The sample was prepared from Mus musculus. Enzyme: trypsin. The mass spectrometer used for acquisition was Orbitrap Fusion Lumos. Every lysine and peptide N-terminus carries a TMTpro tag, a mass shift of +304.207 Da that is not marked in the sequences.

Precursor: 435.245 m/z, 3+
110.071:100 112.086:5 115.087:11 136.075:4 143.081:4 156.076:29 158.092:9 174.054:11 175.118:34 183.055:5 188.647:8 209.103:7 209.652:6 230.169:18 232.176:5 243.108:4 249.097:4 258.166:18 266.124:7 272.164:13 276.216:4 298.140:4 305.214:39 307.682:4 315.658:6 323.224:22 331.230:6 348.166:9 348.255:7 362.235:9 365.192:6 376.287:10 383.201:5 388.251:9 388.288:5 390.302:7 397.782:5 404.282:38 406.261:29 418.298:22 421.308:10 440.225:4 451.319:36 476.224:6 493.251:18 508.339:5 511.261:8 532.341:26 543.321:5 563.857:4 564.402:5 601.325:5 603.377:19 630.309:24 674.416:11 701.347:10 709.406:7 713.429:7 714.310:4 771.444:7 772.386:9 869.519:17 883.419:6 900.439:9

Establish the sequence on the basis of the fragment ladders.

The precursor ion (m/z 435.245, charge 3+) has a neutral mass of 1302.713 Da.

y ions in order from the C-terminus, measured from water plus a proton (19.018):
y1 175.118: +156.100 = R
y2 365.192: +190.074 = W(+3.99)
y3 493.251: +128.059 = Q
y4 630.309: +137.058 = H
y5 701.347: +71.038 = A
y6 772.386: +71.039 = A
y7 900.439: +128.053 = Q
End of the y ladder to MH+: 403.28 = V with the terminal +304.21

b ladder, read from the N-terminal end, beginning with a proton (1.007):
b1 404.282: +403.275 = V with the terminal +304.21
b2 532.341: +128.059 = Q
b3 603.377: +71.036 = A
b4 674.416: +71.039 = A

It matches VQAAHQW[+3.9949]R, which is 1302.712 Da by calculation.

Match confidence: good
Labelled peaks:
- 175.118: y1
- 365.192: y2
- 493.251: y3
- 630.309: y4
- 315.658: y4^2
- 701.347: y5
- 772.386: y6
- 900.439: y7
- 404.282: b1
- 532.341: b2
- 603.377: b3
- 674.416: b4
- 158.092: y1-NH3
- 348.166: y2-NH3
- 476.224: y3-NH3
- 883.419: y7-NH3
- 376.287: a1
- 115.087: internal AA-CO
- 143.081: internal AA
- 209.103: internal AH
- 266.124: internal HQ
- 110.071: imm(H)
- 112.086: imm(R-NH3)
- 305.214: intact tag